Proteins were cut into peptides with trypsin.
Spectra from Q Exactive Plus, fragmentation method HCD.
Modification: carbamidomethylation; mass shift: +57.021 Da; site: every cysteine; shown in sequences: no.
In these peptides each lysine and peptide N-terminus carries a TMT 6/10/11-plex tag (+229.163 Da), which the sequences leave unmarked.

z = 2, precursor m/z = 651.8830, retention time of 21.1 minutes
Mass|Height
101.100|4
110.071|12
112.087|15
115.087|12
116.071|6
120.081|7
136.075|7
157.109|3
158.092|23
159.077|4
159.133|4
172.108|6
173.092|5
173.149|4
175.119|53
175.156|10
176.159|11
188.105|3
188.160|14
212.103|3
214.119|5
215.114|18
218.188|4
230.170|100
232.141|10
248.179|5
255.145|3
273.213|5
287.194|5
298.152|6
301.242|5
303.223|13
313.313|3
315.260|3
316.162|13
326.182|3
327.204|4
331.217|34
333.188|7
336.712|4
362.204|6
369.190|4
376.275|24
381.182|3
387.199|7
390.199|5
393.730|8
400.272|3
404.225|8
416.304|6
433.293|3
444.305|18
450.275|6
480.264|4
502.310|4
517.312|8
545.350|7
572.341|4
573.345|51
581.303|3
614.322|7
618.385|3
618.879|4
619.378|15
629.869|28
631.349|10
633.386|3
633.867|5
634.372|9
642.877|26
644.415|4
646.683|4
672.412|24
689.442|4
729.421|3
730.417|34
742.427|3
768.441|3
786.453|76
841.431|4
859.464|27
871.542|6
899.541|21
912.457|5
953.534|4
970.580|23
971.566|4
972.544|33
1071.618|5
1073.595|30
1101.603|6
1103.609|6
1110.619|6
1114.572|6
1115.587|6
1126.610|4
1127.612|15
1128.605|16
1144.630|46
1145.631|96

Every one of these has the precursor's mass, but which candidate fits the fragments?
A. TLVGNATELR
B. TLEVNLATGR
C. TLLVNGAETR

Answer: B

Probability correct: 99%
Peak identities: 175.119 y1 +R | 232.141 y2 +G | 333.188 y3 +T | 404.225 y4 +A | 517.312 y5 +L | 631.349 y6 +N | 730.417 y7 +V | 859.464 y8 +E | 972.544 y9 +L | 331.217 b1 +T | 444.305 b2 +L | 573.345 b3 +E | 672.412 b4 +V | 786.453 b5 +N | 899.541 b6 +L | 970.580 b7 +A | 1071.618 b8 +T | 157.109 y1-H2O | 158.092 y1-NH3 | 215.114 y2-NH3 | 316.162 y3-NH3 | 387.199 y4-NH3 | 614.322 y6-NH3 | 768.441 b5-H2O | 1110.619 b9-H2O | 303.223 a1 | 416.304 a2 | 545.350 a3 | 644.415 a4 | 871.542 a6 | 642.877 precursor-H2O^2 | 159.077 internal-TG | 173.092 internal-AT | 214.119 internal-VN | 327.204 internal-VNL | 112.087 imm(R-NH3) | 230.170 intact tag